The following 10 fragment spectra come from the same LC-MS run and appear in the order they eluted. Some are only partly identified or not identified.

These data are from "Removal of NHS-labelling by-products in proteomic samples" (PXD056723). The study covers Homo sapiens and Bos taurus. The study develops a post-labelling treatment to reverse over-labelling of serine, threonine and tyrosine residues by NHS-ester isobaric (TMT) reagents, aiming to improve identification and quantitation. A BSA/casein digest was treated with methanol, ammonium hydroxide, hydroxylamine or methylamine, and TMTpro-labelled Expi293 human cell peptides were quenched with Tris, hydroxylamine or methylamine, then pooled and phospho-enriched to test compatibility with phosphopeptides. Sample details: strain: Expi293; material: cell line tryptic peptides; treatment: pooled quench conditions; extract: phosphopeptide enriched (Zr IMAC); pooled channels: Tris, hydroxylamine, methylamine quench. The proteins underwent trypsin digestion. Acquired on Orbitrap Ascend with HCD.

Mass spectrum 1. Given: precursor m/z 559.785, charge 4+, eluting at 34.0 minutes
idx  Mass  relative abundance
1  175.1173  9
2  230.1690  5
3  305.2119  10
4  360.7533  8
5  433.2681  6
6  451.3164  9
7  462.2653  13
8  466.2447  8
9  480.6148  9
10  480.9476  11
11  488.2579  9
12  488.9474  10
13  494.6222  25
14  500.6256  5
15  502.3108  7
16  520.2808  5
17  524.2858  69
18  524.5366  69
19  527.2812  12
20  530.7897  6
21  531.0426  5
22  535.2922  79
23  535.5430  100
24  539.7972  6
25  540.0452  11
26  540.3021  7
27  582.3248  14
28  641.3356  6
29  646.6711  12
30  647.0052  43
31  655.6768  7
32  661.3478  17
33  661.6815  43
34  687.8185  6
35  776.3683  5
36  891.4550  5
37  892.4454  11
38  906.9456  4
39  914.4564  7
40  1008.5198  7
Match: [TMTpro]-QTS[Phospho]RTDC[Carbamidomethyl]PADRLK[TMTpro] 0.45; alternatively [TMTpro]-QT[Phospho]SRTDC[Carbamidomethyl]PADRLK[TMTpro] 0.30; alternatively [TMTpro]-QTSRT[Phospho]DC[Carbamidomethyl]PADRLK[TMTpro] 0.15
The peaks do not settle the modification site.
Matched peaks for the leading candidate:
451.3164  y1
360.7533  y3^2
502.3108  y6^2
582.3248  y7^2
433.2681  b1
488.2579  b6-H3PO4^2
535.2922  prec-H3PO4^4
305.2119  intact tag
535.5430  prec-H3PO4^4 iso1

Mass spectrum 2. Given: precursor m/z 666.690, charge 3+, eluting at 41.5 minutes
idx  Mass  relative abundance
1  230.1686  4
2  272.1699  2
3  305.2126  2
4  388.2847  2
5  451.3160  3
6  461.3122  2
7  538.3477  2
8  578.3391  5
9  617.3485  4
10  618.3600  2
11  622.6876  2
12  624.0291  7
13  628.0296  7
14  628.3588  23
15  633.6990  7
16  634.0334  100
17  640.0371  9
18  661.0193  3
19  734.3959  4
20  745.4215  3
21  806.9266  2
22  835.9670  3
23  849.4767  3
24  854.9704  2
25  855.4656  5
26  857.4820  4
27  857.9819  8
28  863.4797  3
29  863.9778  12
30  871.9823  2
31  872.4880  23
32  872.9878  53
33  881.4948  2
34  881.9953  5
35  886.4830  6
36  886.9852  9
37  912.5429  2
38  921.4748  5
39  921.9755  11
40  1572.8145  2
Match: [TMTpro]-RQSS[Phospho]SRFNLSK[TMTpro] 0.55; alternatively [TMTpro]-RQS[Phospho]SSRFNLSK[TMTpro] 0.35; alternatively [TMTpro]-RQSSS[Phospho]RFNLSK[TMTpro] 0.05
The peaks do not settle the modification site.
Matched peaks for the leading candidate:
451.3160  y1
538.3477  y2
912.5429  y5
578.3391  y7^2
461.3122  b1
745.4215  b4-H3PO4
634.0334  prec-H3PO4^3
661.0193  prec-NH3^3
305.2126  intact tag

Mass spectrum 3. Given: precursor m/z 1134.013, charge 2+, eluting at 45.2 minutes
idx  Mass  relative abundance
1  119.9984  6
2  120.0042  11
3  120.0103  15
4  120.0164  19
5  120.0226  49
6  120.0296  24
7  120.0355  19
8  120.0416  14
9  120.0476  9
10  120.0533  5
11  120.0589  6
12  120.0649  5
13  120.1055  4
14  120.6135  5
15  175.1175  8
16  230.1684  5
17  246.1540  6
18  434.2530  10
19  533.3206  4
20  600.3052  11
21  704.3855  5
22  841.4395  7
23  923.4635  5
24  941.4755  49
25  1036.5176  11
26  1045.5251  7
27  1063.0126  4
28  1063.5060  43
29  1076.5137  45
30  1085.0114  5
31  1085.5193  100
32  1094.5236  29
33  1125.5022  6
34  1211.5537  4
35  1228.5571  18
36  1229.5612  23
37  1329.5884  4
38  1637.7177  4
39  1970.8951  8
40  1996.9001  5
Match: [TMTpro]-EVGGGHGC[Carbamidomethyl]TS[Phospho]PPFPQEAR 0.90
Matched peaks:
175.1175  y1
246.1540  y2
600.3052  y5
941.4755  y8
434.2530  b1
533.3206  b2
704.3855  b5
841.4395  b6
923.4635  y8-H2O
1228.5571  b10-H3PO4
1085.0114  prec-H3PO4^2
1125.5022  prec-NH3^2
1229.5612  b10-H3PO4 iso1

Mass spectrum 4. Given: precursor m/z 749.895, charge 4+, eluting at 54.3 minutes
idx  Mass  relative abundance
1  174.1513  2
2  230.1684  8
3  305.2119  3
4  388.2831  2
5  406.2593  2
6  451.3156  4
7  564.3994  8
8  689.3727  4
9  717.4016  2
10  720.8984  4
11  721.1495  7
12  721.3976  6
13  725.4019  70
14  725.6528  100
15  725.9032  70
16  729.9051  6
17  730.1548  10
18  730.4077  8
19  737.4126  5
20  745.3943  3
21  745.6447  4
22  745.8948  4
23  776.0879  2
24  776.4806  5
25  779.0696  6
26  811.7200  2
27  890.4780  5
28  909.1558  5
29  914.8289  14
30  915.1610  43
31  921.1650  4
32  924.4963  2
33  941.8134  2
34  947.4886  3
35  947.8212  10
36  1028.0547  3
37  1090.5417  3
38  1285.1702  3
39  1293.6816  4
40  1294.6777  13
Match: [TMTpro]-TVS[Phospho]DNSLSNSRGEGK[TMTpro]PDLK[TMTpro] 0.40; alternatively [TMTpro]-TVSDNS[Phospho]LSNSRGEGK[TMTpro]PDLK[TMTpro] 0.20; alternatively [TMTpro]-TVSDNSLSNS[Phospho]RGEGK[TMTpro]PDLK[TMTpro] 0.15; alternatively [TMTpro]-TVSDNSLS[Phospho]NSRGEGK[TMTpro]PDLK[TMTpro] 0.15
The peaks do not settle the modification site.
Matched peaks for the leading candidate:
451.3156  y1
564.3994  y2
776.4806  y4
737.4126  y15^3
406.2593  b1
689.3727  b4-H3PO4
725.4019  prec-H3PO4^4
745.3943  prec-H2O^4
745.6447  prec-NH3^4
305.2119  intact tag
725.6528  prec-H3PO4^4 iso1
725.9032  prec-H3PO4^4 iso2
745.8948  prec-NH3^4 iso1

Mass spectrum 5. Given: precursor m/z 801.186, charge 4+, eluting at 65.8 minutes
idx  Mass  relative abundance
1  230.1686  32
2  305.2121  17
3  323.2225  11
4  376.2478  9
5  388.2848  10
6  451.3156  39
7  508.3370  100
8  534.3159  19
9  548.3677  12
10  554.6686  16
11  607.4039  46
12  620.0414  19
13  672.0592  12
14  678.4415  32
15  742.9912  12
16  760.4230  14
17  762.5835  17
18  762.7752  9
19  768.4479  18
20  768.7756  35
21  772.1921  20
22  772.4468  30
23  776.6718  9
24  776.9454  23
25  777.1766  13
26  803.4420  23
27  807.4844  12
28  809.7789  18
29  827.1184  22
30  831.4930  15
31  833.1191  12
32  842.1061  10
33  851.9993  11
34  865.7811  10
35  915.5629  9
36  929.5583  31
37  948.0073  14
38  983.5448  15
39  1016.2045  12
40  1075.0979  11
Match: [TMTpro]-K[TMTpro]FSK[TMTpro]EEPVSS[Phospho]GPEEAVGK[TMTpro] 0.50; alternatively [TMTpro]-K[TMTpro]FSK[TMTpro]EEPVS[Phospho]SGPEEAVGK[TMTpro] 0.40
The peaks do not settle the modification site.
Matched peaks for the leading candidate:
451.3156  y1
508.3370  y2
607.4039  y3
678.4415  y4
807.4844  y5
831.4930  b6^2
554.6686  b6^3
929.5583  b8^2
620.0414  b8^3
842.1061  b14^3
865.7811  b15^3
305.2121  intact tag

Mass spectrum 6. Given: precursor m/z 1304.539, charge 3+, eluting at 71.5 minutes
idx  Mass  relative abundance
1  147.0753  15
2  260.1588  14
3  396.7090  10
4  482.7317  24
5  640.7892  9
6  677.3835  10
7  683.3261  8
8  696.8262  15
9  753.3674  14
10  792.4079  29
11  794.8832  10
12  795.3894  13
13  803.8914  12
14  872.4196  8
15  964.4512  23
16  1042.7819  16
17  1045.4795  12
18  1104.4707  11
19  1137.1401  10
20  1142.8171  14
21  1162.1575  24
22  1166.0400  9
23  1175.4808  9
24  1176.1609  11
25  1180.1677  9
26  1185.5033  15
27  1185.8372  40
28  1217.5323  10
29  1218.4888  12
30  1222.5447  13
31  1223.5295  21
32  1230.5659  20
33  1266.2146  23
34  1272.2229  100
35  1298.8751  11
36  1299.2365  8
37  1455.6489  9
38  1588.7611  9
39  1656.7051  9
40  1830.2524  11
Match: [TMTpro]-TRDDGDEEGLLTHSEEELEHS[Phospho]QDTDADDGALQ 0.55; alternatively [TMTpro]-TRDDGDEEGLLTHSEEELEHSQDT[Phospho]DADDGALQ 0.35
The peaks do not settle the modification site.
Matched peaks for the leading candidate:
147.0753  y1
260.1588  y2
677.3835  b3
792.4079  b4
396.7090  b4^2
964.4512  b6
482.7317  b6^2
1222.5447  b8
696.8262  b10^2
753.3674  b11^2
803.8914  b12^2
872.4196  b13^2
1166.0400  b18^2
1230.5659  b19^2
1588.7611  b12-H2O
794.8832  b12-H2O^2
1298.8751  prec-NH3^3
795.3894  b12-H2O^2 iso1

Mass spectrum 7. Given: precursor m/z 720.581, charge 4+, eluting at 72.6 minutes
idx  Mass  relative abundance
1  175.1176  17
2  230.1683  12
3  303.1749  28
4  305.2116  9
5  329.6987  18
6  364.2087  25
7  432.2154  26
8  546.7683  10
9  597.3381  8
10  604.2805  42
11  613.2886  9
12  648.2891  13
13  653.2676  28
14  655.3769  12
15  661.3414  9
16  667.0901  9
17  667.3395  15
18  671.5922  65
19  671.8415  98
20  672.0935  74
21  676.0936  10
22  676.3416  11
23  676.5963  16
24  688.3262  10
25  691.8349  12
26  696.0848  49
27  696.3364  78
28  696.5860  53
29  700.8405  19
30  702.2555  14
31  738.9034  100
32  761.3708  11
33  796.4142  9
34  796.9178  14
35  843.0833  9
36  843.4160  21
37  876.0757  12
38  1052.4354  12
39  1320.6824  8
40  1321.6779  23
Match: [TMTpro]-RQS[Phospho]S[Phospho]SYDDPWK[TMTpro]ITDEQR 0.40; alternatively [TMTpro]-RQS[Phospho]SS[Phospho]YDDPWK[TMTpro]ITDEQR 0.35; alternatively [TMTpro]-RQS[Phospho]SSY[Phospho]DDPWK[TMTpro]ITDEQR 0.15
The peaks do not settle the modification site.
Matched peaks for the leading candidate:
175.1176  y1
303.1749  y2
432.2154  y3
648.2891  y5
761.3708  y6
597.3381  y7^2
738.9034  y9^2
796.4142  y10^2
702.2555  b8^2
329.6987  b3-H3PO4^2
653.2676  b8-H3PO4^2
696.0848  prec-H3PO4^4
305.2116  intact tag
696.3364  prec-H3PO4^4 iso1
696.5860  prec-H3PO4^4 iso2
796.9178  y10^2 iso1

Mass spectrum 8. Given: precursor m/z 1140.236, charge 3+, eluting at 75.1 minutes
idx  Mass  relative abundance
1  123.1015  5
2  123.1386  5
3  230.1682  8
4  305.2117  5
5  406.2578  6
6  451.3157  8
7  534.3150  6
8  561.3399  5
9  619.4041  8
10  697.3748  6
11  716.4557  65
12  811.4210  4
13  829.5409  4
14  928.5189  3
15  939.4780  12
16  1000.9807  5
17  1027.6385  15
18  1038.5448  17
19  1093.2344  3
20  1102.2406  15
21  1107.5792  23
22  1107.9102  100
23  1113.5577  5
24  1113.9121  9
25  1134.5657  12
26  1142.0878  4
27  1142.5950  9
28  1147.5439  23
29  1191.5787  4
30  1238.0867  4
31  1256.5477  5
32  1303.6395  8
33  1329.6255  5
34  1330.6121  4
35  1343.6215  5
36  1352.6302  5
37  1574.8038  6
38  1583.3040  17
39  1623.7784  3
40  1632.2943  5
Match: [TMTpro]-TQYNQVPSEDFERTPQS[Phospho]PTLPPAK[TMTpro] 0.65; alternatively [TMTpro]-TQYNQVPSEDFERT[Phospho]PQSPTLPPAK[TMTpro] 0.10; alternatively [TMTpro]-TQYNQVPS[Phospho]EDFERTPQSPTLPPAK[TMTpro] 0.10
The peaks do not settle the modification site.
Matched peaks for the leading candidate:
451.3157  y1
619.4041  y3
716.4557  y4
829.5409  y5
1027.6385  y7
406.2578  b1
534.3150  b2
697.3748  b3
811.4210  b4
939.4780  b5
1038.5448  b6
1142.0878  y18-H3PO4^2
1147.5439  b17-H3PO4^2
1107.5792  prec-H3PO4^3
1134.5657  prec-NH3^3
305.2117  intact tag
1142.5950  y18-H3PO4^2 iso1

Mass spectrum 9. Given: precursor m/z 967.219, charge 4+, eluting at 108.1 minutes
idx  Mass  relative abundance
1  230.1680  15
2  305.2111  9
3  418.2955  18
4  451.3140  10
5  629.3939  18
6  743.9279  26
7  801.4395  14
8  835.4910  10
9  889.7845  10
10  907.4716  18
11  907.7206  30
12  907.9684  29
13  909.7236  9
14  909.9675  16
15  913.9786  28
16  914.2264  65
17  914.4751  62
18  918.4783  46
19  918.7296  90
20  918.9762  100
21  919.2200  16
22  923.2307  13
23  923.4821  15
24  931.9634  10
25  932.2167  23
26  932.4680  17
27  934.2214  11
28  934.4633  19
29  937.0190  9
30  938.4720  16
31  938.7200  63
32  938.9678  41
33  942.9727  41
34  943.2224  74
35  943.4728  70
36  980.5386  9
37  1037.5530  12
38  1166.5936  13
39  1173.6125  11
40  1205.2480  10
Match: no peptide assigned

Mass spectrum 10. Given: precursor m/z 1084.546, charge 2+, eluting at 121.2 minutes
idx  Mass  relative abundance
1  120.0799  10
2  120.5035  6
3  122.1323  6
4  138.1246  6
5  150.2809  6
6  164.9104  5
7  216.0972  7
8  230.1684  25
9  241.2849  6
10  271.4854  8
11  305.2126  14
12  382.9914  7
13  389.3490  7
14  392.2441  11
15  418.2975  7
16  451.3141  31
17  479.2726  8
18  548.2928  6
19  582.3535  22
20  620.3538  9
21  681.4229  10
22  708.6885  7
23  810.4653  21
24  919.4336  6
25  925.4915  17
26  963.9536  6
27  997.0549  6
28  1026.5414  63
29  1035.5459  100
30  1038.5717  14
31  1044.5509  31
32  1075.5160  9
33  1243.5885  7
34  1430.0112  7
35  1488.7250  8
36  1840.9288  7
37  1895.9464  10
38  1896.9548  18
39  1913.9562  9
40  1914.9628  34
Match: [TMTpro]-SSS[Phospho]QENLLDEVMK[TMTpro] 0.90
Matched peaks:
451.3141  y1
582.3535  y2
681.4229  y3
810.4653  y4
925.4915  y5
1038.5717  y6
392.2441  b1
479.2726  b2
1243.5885  b8
548.2928  b3-H3PO4
919.4336  b6-H3PO4
1488.7250  b11-H3PO4
1035.5459  prec-H3PO4^2
1075.5160  prec-H2O^2
305.2126  intact tag